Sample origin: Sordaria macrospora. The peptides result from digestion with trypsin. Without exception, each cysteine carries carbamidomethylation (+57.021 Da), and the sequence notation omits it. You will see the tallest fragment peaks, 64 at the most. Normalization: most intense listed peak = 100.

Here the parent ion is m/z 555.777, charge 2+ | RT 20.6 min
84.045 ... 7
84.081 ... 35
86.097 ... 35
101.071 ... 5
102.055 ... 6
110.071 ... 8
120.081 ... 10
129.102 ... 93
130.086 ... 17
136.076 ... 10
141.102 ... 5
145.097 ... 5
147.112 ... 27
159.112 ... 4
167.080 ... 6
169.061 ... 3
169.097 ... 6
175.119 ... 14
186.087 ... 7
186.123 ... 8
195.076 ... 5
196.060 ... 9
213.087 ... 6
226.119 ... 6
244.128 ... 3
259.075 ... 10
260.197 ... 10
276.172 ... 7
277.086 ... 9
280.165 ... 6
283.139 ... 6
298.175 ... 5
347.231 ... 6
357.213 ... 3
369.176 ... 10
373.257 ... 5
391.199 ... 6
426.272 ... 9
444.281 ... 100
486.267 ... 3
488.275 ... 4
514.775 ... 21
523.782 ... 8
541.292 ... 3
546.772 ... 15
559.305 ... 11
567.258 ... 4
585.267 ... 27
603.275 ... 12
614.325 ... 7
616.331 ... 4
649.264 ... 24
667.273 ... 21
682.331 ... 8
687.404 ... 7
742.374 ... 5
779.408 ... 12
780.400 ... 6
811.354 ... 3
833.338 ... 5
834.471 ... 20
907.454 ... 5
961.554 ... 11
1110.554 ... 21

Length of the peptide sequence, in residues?
A total of 9 residues.

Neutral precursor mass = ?
Take the m/z, subtract 1.00728, multiply what remains by 2, and you get 1109.539 Da.

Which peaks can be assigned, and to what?
147.112,y(1)+
260.197,y(2)+
347.231,y(3)+
444.281,y(4)+
559.305,y(5)+
687.404,y(6)+
834.471,y(7)+
277.086,b(2)+
667.273,b(5)+
129.102,y(1)-H2O+
130.086,y(1)-NH3+
426.272,y(4)-H2O+
541.292,y(5)-H2O+
213.087,b(2)-CH4SO+
259.075,b(2)-H2O+
603.275,b(5)-CH4SO+
649.264,b(5)-H2O+
833.338,b(7)-H2O+
102.055,a(1)+
523.782,parent-CH4SO++
546.772,parent-H2O++
1110.554,parent+
244.128,internal-KD
276.172,internal-FK
280.165,internal-PSL-H2O
298.175,internal-PSL
391.199,internal-FKD
84.045,Imm-E-H2O
84.081,Imm-K-NH3
86.097,Imm-L/I
120.081,Imm-F

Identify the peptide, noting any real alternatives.
EM[+15.9949]FKDPSLK [very high]

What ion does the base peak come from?
The ion at m/z 444.281 is y(4)+, corresponding to the last 4 residues (PSLK), charge 1+.

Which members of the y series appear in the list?
y1, y2, y3, y4, y5, y6 and y7.

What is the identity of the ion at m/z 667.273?
Peak m/z 667.273 -> b(5)+: the first 5 residues (EMFKD), charge 1+.